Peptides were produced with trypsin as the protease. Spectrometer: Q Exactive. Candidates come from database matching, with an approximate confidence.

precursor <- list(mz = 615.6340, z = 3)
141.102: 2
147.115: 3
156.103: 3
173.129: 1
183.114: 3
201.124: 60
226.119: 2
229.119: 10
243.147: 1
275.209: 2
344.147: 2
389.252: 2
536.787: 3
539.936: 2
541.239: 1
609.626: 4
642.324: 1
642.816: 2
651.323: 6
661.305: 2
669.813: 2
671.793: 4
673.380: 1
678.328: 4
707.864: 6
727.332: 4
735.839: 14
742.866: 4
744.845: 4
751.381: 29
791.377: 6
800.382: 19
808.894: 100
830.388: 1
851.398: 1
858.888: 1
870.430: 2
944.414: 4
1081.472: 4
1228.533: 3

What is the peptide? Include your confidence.
1. DIDSINDRNEHFNKK, 99%

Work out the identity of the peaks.
y1 +K at 147.115; y2 +K at 275.209; y3 +N at 389.252; y5 +HF at 673.380; y8(2+) +RNE at 536.787; y10(2+) +ND at 651.323; y11(2+) +I at 707.864; y12(2+) +S at 751.381; y13(2+) +D at 808.894; b2 +DI at 229.119; b3 +D at 344.147; y10-18(2+) at 642.324; y10-17(2+) at 642.816; y12-17(2+) at 742.866; y13-17(2+) at 800.382; a2 at 201.124; internal NK at 243.147